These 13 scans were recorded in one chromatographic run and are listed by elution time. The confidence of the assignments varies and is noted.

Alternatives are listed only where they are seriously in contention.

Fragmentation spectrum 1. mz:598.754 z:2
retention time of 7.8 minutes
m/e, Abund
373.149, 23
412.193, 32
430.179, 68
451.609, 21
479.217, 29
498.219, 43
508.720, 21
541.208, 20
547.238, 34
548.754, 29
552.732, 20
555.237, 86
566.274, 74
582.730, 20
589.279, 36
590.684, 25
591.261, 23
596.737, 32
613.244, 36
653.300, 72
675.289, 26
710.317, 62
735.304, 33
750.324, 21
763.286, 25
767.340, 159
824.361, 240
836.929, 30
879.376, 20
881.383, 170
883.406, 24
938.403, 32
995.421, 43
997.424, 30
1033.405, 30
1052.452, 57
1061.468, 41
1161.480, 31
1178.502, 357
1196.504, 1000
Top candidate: SGGGGGGGGSSW[Trp->Kynurenin]GGR
Match confidence: 85%
Also possible: none close
Elemental formula: C45H69N19O20
Explained peaks:
b6 373.15
y12(2+) 498.22
y14(2+) 555.24
y5 566.27
y6 653.30
y7 710.32
y8-17 750.32
y8 767.34
y9 824.36
y10 881.38
y11 938.40
y12 995.42
y13 1052.45
prec 1196.50

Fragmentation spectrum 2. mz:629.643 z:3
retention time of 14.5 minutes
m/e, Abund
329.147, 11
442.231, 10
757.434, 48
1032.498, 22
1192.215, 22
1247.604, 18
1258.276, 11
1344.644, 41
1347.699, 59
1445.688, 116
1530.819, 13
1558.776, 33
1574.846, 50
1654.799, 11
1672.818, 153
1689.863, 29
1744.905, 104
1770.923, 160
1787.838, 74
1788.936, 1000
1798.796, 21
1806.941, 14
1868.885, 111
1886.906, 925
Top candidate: VDNLTYRTS[Phospho]PDTLRR
Match confidence: 80%
Also possible: VDNLTYRT[Phospho]SPDTLRR, 5%
Same sequence; the site is what is uncertain.
Explained peaks, assuming the first:
b3 329.15
b4 442.23
y6 757.43
y10 1344.64
y11 1445.69
y12 1558.78
y13-98 1574.85
y13-18 1654.80
y13 1672.82
y14-98 1689.86
y14 1787.84
prec 1886.91

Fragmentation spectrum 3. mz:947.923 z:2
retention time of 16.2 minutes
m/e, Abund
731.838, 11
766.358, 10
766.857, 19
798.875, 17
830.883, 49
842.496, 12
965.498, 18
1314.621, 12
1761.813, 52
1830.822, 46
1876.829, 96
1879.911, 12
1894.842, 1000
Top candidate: TKGHLDAELDAYM[Oxidation]AQTD
Match confidence: 90%
Also possible: none close
Elemental formula: C79H123N21O31S
Explained peaks:
b14(2+) 766.86
b15(2+) 830.88
b9 965.50
b12 1314.62
b16 1761.81
prec 1894.84

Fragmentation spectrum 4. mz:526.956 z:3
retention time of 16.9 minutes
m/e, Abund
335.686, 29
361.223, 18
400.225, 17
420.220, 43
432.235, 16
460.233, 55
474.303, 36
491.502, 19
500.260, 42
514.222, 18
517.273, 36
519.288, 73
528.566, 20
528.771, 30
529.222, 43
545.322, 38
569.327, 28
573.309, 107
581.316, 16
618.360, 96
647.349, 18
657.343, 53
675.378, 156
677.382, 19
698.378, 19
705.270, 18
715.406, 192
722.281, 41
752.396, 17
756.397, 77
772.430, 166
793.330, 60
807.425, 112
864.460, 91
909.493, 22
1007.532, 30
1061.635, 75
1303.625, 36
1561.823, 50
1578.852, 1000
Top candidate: [Delta:H(2)C(2)]-RYNIPHGPVVGSTR
Match confidence: 75%
Also possible: none close
Explained peaks:
b5(2+) 335.69
y4 420.22
a3 432.24
b3 460.23
y5 519.29
a4 545.32
b4 573.31
y6 618.36
y7-17 698.38
y7 715.41
y8 772.43
b6 807.43
b7 864.46
y9 909.49
prec 1578.85

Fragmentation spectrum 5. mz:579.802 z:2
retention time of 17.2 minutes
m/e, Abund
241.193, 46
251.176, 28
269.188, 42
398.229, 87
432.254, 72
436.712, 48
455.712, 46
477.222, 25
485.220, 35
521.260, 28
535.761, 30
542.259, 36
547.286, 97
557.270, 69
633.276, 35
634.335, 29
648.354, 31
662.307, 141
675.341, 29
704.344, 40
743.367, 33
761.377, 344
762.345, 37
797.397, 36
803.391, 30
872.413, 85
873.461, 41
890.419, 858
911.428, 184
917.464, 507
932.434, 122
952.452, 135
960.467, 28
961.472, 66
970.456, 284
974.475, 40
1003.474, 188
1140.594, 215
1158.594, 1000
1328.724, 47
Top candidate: [Acetyl]-LIEVDDERK
Match confidence: 75%
Also possible: none close
Explained peaks:
a2 241.19
b2-18 251.18
b2 269.19
b3 398.23
y3 432.25
y7-18(2+) 436.71
y4 547.29
y5 662.31
y6-18 743.37
y6 761.38
y7-18 872.41
y7 890.42
prec 1158.59

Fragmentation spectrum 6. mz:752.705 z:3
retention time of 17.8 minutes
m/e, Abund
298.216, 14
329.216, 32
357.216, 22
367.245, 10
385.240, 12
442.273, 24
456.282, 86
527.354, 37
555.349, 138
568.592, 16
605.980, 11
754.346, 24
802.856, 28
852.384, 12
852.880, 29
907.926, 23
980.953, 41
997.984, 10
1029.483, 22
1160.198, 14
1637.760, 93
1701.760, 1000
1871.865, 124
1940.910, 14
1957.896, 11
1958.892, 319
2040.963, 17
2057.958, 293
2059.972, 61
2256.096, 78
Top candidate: VVVSGLPPSGSW[Dioxidation]QDLKDHM[Oxidation]R
Match confidence: 30%
Also possible: none close
Explained peaks:
b3 298.22
b4 385.24
b5 442.27
a6 527.35
b6 555.35
y13(2+) 802.86
y15(2+) 907.93
y18(2+) 1029.48
y14-64 1637.76
y14 1701.76
y16 1871.87
y17-18 1940.91
y17 1958.89
y18-17 2040.96
y18 2057.96
prec 2256.10

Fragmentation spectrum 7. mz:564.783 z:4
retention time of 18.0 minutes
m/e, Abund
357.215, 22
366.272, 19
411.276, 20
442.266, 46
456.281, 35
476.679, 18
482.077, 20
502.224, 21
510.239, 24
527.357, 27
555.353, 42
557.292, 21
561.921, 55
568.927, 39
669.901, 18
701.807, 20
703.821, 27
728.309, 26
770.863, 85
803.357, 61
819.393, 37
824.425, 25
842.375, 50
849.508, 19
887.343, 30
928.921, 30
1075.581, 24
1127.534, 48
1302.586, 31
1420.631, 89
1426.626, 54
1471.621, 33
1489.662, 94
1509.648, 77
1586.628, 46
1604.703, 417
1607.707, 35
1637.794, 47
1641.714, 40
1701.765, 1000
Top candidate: VVVSGLPPSGSW[Dioxidation]QDLKDHM[Oxidation]R
Match confidence: 25%
Also possible: none close
Explained peaks:
int DLK 357.22
b5 442.27
y4-64 510.24
a6 527.36
b6 555.35
y11-18(2+) 701.81
y14-18(2+) 842.38
y11 1420.63
y12-18 1489.66
y13 1604.70
y14 1701.77

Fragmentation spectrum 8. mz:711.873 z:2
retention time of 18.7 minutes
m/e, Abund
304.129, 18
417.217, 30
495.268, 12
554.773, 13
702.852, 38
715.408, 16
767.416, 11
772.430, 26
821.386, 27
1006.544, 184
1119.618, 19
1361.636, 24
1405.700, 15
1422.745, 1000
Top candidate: [Delta:H(2)C(2)]-YNIPHGPVVGSTR
Match confidence: 35%
Also possible: none close
Explained peaks:
b2 304.13
b3 417.22
y7 715.41
y8 772.43
y10 1006.54
y11 1119.62
prec 1422.75

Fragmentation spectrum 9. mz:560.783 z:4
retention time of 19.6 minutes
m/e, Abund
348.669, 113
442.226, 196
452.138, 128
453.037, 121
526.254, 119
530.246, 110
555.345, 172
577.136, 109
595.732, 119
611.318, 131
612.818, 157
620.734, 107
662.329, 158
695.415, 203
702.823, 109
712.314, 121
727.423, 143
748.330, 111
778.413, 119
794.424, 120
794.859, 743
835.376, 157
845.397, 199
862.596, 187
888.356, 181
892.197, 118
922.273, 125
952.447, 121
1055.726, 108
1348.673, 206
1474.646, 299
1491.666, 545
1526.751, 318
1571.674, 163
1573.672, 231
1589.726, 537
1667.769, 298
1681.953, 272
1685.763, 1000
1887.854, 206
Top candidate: VVVSGLPPSGSWQDLKDHM[Dioxidation]R
Match confidence: 20%
Also possible: VVVSGLPPSGSW[Dioxidation]QDLKDHMR, 15%
Same sequence; the site is what is uncertain.
Explained peaks, assuming the first:
y13(3+) 530.25
b6 555.35
y11(2+) 702.82
y13(2+) 794.86
y12-17 1474.65
y12 1491.67
y13-17 1571.67
y14-18 1667.77
y14 1685.76

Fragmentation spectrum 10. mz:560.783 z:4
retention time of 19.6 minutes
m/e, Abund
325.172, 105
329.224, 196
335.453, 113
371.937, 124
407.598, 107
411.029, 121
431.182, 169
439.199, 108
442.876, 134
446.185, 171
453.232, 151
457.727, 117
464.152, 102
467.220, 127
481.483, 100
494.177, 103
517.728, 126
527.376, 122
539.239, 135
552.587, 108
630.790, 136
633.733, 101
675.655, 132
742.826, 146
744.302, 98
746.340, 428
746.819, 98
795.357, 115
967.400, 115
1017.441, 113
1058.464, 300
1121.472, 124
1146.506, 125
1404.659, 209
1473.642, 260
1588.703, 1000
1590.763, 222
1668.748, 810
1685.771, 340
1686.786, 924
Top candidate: VVVSGLPPSGSW[Dioxidation]QDLKDHMR
Match confidence: 35%
Also possible: none close
Explained peaks:
y7(2+) 457.73
y9(2+) 630.79
y12(2+) 746.34
y11 1404.66
y12-18 1473.64
y13 1588.70
y14-17 1668.75
y14 1685.77

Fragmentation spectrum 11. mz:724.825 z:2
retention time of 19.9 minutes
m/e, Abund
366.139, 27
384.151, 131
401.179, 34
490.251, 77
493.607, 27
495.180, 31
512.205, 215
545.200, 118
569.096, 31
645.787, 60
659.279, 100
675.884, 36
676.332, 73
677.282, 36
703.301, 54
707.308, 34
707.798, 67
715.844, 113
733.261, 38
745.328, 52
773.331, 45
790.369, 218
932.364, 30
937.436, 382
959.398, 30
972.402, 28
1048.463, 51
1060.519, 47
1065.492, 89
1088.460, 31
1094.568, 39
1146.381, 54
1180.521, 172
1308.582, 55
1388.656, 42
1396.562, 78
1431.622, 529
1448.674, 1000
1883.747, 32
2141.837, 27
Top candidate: [Delta:H(2)C(2)]-GGQDQFNWEDVK
Match confidence: 80%
Also possible: none close
Explained peaks:
b4-18 366.14
b4 384.15
y4 490.25
b5-17 495.18
b5 512.21
int NWED 545.20
y10-18(2+) 645.79
b6 659.28
y5 676.33
a7 745.33
b7 773.33
y6 790.37
y7 937.44
b8 959.40
y8-17 1048.46
y8 1065.49
b9 1088.46
y9 1180.52
y10 1308.58

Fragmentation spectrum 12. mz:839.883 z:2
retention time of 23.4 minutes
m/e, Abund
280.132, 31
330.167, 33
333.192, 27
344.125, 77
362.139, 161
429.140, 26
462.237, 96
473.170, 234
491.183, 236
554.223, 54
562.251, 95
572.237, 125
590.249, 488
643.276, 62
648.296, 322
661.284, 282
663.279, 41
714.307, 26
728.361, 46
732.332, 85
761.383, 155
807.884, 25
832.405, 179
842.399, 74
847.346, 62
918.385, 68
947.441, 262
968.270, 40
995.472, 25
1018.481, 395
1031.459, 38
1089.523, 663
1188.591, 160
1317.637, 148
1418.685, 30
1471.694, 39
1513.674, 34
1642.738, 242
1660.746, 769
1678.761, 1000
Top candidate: [Acetyl]-M[Oxidation]ATEVAADALGEEWK
Match confidence: 85%
Also possible: none close
Elemental formula: C72H111N17O27S
Explained peaks:
int TEV 330.17
y2 333.19
b3-18 344.13
b3 362.14
y3 462.24
b4-18 473.17
b4 491.18
a5 562.25
b5-18 572.24
b5 590.25
b6-18 643.28
y5 648.30
b6 661.28
b7-18 714.31
b7 732.33
y6 761.38
prec-64(2+) 807.88
y7 832.41
b8 847.35
b9 918.39
y8 947.44
y9 1018.48
b10 1031.46
y10 1089.52
y11 1188.59
y12 1317.64
y13 1418.69
y14-18 1471.69
prec 1678.76

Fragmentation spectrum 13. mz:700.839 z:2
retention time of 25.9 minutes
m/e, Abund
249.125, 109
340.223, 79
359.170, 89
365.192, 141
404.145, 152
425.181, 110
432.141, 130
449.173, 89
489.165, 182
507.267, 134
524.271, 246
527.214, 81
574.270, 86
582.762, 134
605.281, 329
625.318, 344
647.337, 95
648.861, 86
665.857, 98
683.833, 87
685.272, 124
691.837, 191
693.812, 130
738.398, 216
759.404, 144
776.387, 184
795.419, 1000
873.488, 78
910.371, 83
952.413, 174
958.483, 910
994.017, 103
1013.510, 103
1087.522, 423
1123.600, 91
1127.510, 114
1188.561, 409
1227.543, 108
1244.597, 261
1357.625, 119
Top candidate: [Delta:H(2)C(2)]-WTEYGLTFTEK
Match confidence: 85%
Also possible: none close
Explained peaks:
b3-18 425.18
y4 524.27
y5 625.32
prec-18(2+) 691.84
y6 738.40
y7 795.42
y8 958.48
y9 1087.52
y10 1188.56

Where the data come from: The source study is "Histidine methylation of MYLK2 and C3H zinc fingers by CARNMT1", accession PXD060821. Organisms in this study: Caenorhabditis elegans and Homo sapiens. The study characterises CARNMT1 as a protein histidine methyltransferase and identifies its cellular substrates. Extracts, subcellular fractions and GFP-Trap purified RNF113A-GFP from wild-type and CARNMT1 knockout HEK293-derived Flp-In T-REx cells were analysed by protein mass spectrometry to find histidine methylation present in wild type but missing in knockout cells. The sample: strain: Flp-In T-REx 293 (HEK293-derived). The digesting enzyme was trypsin. For these measurements the instrument was timsTOF Pro.